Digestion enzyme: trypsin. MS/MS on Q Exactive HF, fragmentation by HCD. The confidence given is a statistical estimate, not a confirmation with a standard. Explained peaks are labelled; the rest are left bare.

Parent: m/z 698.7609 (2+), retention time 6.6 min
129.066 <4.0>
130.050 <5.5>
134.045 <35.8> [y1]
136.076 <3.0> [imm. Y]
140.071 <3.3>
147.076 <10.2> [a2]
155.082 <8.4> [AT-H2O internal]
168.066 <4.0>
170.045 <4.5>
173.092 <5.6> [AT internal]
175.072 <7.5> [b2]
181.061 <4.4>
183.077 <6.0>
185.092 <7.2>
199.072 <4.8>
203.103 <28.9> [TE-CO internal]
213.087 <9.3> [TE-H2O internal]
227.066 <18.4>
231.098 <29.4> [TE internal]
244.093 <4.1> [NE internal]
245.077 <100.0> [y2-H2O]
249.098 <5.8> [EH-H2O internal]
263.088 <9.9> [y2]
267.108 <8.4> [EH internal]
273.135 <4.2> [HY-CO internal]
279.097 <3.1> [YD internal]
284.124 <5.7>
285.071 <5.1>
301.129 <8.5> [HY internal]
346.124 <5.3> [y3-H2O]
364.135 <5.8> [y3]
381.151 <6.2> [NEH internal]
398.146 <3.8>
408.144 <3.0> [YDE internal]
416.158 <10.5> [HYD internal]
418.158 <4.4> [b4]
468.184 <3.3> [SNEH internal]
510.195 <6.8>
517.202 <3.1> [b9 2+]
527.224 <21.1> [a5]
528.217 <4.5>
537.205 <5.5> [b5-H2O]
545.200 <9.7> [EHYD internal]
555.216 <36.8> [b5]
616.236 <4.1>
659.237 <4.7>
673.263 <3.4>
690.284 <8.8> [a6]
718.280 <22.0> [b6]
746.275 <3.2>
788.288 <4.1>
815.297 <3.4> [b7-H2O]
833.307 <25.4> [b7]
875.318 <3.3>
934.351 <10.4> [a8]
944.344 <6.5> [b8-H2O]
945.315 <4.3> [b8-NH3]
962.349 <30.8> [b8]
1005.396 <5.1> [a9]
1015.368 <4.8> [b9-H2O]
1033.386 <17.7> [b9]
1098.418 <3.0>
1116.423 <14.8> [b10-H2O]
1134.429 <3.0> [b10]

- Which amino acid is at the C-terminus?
  Aspartate, symbol D.

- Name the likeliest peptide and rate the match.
  SSNEHYDEATED (99%)

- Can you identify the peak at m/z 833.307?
  m/z 833.307 = b7; the first 7 residues (SSNEHYD), charge 1+.